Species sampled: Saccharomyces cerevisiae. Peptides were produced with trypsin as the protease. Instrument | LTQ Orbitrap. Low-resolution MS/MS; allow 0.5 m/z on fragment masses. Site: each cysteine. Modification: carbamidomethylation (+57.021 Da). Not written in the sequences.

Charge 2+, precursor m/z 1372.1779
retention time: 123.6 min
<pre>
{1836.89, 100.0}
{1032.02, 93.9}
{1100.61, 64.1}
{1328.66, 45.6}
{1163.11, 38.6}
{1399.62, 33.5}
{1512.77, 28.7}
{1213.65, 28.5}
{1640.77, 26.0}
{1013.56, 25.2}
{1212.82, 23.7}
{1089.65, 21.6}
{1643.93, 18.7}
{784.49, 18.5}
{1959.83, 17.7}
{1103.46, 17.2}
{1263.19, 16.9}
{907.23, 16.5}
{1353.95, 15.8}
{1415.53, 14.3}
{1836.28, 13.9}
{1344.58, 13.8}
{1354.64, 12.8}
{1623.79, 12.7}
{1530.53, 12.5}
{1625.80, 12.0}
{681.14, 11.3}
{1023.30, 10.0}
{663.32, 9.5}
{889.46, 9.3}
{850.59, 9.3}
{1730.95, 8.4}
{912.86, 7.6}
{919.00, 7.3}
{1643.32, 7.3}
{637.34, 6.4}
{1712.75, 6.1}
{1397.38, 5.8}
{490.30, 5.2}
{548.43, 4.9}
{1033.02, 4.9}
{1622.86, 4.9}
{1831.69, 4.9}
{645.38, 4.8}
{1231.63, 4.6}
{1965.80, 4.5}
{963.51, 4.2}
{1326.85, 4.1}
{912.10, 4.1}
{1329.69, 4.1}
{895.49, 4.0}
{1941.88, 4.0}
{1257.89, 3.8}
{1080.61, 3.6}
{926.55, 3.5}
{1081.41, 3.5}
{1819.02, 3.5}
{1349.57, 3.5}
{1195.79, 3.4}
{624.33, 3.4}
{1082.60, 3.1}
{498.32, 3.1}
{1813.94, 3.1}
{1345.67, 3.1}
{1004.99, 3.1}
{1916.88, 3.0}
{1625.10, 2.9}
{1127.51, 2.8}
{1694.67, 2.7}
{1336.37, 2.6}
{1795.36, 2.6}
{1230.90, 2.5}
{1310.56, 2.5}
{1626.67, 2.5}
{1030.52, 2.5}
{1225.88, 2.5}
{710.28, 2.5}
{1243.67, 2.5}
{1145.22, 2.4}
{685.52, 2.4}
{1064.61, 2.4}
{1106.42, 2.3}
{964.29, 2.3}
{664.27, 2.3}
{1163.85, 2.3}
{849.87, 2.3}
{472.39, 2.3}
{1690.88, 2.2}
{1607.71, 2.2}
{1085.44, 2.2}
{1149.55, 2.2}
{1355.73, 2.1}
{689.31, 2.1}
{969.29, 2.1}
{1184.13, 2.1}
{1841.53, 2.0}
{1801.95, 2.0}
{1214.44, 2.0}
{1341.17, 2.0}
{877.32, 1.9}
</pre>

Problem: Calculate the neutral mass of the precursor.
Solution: In daltons, 2742.341, from (m/z − 1.00728) × 2.

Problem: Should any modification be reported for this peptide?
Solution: No, none to report.

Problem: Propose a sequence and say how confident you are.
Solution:
  SMTVFDPEPVQLADLSTQFFLTEK: 0.99

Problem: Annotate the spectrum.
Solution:
- y16, 1836.89
- y18 2+, 1032.02
- y9, 1100.61
- y11, 1328.66
- y20 2+, 1163.11
- y12, 1399.62
- y13, 1512.77
- y10, 1213.65
- y14, 1640.77
- y8, 1013.56
- y21 2+, 1212.82
- y19 2+, 1089.65
- b15, 1643.93
- y6, 784.49
- b18, 1959.83
- b10, 1103.46
- y22 2+, 1263.19
- b8, 907.23
- b13, 1415.53
- b12, 1344.58
- y14-NH3, 1623.79
- b14, 1530.53
- b15-H2O, 1625.80
- b6, 681.14
- b6-H2O, 663.32
- b8-H2O, 889.46
- b16, 1730.95
- y16 2+, 919.00
- y5, 637.34
- b16-H2O, 1712.75
- y4, 490.30
- y14-H2O, 1622.86
- b17, 1831.69
- b11, 1231.63
- y11 M+1, 1329.69
- y7-NH3, 895.49
- b18-H2O, 1941.88
- y16-H2O, 1819.02
- b17-H2O, 1813.94
- b12 M+1, 1345.67
- y11-H2O, 1310.56
- b6-H2O M+1, 664.27
- b10-H2O, 1085.44

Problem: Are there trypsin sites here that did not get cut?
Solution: Count: 0.